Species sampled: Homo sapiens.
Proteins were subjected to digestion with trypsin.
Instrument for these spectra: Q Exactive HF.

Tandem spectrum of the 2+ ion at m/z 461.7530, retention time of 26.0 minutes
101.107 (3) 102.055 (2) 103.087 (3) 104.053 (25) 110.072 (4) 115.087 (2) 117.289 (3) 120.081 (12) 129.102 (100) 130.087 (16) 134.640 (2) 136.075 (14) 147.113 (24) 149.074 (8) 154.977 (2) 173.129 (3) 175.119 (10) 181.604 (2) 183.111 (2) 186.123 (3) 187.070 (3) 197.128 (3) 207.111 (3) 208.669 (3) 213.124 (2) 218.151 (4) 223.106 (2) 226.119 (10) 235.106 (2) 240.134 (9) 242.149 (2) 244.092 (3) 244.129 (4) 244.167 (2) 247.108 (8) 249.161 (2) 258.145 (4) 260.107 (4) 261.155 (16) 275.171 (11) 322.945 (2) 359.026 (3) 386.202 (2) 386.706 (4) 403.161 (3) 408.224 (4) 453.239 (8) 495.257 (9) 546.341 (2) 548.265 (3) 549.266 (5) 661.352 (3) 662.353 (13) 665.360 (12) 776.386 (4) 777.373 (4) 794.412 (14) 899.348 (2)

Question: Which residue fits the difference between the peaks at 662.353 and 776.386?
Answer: The spacing comes out at 114.033. That corresponds to asparagine (N), residue mass 114.043.

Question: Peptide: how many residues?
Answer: 8 residues long.

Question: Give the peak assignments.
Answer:
- y1, 147.113
- y2, 261.155
- y3, 408.224
- y4, 495.257
- y6, 665.360
- y7, 794.412
- b2, 258.145
- b6, 662.353
- b7, 776.386
- y1-H2O, 129.102
- y1-NH3, 130.087
- y2-NH3, 244.129
- y7-NH3, 777.373
- b2-H2O, 240.134
- a1, 101.107
- prec-NH3++, 453.239
- imm E, 102.055
- imm F, 120.081

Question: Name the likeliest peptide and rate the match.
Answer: KEGLSFNK (prob. 0.99)

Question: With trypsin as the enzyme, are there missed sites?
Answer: After K1; 1 in total.

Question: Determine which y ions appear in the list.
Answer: y1, y2, y3, y4, y6 and y7.

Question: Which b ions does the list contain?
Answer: b2, b6 and b7.

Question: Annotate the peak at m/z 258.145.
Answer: m/z 258.145, ion b2, the first 2 residues (KE), charge 1+.